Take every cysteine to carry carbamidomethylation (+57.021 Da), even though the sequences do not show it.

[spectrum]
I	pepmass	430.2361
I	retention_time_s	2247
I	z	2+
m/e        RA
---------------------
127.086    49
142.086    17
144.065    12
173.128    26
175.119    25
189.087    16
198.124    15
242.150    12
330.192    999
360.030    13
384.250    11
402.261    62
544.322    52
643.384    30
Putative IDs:
1. DTVNAALR (strong, 90%)
Calculated mass: 858.4559 Da
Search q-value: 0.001
Neutral mass: 858.458 Da
Order not shown by the fragments: D1-T2, N4-L7
Fragment assignments:
175.12  y1
189.09  a2
544.32  y5
643.38  y6

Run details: The material is from Mycobacterium tuberculosis H37Rv. Digestion enzyme: trypsin. Instrument = Orbitrap Eclipse.